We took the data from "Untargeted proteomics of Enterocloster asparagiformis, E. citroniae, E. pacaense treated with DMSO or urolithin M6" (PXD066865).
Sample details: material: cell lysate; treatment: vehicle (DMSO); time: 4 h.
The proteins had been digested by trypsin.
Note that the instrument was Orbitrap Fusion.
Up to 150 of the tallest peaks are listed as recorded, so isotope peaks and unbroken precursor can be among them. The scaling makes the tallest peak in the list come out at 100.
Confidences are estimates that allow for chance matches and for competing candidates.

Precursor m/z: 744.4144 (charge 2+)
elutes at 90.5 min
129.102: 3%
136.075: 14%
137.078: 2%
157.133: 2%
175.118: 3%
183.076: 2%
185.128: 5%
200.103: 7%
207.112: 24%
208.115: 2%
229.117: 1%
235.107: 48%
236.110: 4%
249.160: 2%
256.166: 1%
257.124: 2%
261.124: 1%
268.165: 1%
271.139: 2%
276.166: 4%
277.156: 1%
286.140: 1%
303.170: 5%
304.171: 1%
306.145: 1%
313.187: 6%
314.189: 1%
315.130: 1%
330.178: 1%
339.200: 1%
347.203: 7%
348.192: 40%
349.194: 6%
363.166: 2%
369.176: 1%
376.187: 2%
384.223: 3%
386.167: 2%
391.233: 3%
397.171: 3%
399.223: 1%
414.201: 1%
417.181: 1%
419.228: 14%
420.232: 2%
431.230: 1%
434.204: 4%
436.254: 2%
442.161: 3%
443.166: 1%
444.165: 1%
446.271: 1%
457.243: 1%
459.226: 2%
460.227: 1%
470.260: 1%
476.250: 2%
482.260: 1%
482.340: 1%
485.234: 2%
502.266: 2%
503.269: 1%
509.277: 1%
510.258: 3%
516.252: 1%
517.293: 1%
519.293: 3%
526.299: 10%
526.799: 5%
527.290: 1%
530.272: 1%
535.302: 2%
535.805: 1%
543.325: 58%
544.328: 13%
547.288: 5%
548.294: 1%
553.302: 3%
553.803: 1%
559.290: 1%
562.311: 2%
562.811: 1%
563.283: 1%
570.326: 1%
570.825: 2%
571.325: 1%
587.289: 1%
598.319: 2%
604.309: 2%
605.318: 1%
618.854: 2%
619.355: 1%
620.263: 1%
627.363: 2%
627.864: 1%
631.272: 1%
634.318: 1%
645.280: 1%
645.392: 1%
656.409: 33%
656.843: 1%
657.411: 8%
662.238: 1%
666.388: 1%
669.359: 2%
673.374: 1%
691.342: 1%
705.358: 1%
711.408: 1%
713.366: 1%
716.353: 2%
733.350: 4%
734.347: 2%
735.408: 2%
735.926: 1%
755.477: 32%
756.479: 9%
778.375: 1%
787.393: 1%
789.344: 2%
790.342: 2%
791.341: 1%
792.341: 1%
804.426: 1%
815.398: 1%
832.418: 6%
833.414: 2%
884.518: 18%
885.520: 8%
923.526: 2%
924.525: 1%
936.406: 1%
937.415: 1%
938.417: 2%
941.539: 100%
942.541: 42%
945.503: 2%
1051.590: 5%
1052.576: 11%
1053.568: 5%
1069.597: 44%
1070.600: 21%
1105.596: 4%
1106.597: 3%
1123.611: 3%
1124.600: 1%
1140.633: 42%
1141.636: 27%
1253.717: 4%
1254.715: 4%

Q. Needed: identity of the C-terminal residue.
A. It is arginine (R).

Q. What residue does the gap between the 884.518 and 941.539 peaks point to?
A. It works out to 57.021, which fits glycine (G) (residue mass 57.021).

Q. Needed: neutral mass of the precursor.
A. Neutral mass = 2 × (m/z − 1.00728) = 1486.814 Da.

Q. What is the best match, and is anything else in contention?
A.
- AYIAQGEVLPVATR [99%]

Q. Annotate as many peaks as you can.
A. y1 (175.118), y2 (276.166), y3 (347.203), y4 (446.271), y5 (543.325), y6 (656.409), y7 (755.477), y8 (884.518), y9 (941.539), y10 (1069.597), y10^2+ (535.302), y11 (1140.633), y11^2+ (570.825), y12 (1253.717), y12^2+ (627.363), b2 (235.107), b3 (348.192), b4 (419.228), b5 (547.288), b6 (604.309), b7 (733.350), b8 (832.418), b9 (945.503), y5-NH3 (526.299), y9-H2O (923.526), y10-H2O (1051.590), y10-NH3 (1052.576), y11-NH3^2+ (562.311), y12-NH3^2+ (618.854), b3-H2O (330.178), b8-NH3 (815.398), b11-H2O (1123.611), b11-NH3 (1124.600), a2 (207.112), a4 (391.233), a5 (519.293), a7 (705.358), a8 (804.426), precursor-H2O^2+ (735.408), IA-CO internal (157.133), IA internal (185.128), AQ internal (200.103), EV internal (229.117), YI-CO internal (249.160), AQG internal (257.124), PVA internal (268.165), YI internal (277.156), GEV internal (286.140), IAQ internal (313.187), QGE internal (315.130), AQGE internal (386.167), GEVL internal (399.223), QGEV internal (414.201), YIAQ internal (476.250), immonium Y (136.075), immonium Y isotope (137.078), a2 isotope (208.115), b2 isotope (236.110), IAQ internal isotope (314.189), b3 isotope (349.194), b4 isotope (420.232), y10^2+ isotope (535.805), y5 isotope (544.328), b5 isotope (548.294), y11-NH3^2+ isotope (562.811), y11^2+ isotope (571.325), y12-NH3^2+ isotope (619.355), y12^2+ isotope (627.864), y6 isotope (657.411), b7 isotope (734.347), y7 isotope (756.479), b8 isotope (833.414), y8 isotope (885.520), y9-H2O isotope (924.525), y9 isotope (942.541), y10 isotope (1070.600), y11 isotope (1141.636), y12 isotope (1254.715)

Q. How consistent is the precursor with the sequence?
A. Expected m/z 744.4145; deviation -0.1 ppm.

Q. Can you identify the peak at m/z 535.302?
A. At m/z 535.302 the ion is y10^2+, which denotes the last 10 residues (QGEVLPVATR), charge 2+.

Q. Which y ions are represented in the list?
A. y1, y2, y3, y4, y5, y6, y7, y8, y9, y10, y11 and y12.

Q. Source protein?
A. Fucose isomerase (ABID13_003251, A0A3E2VJU2, Enterocloster citroniae), residues 409 to 422 (other genes whose proteins hold it: 1).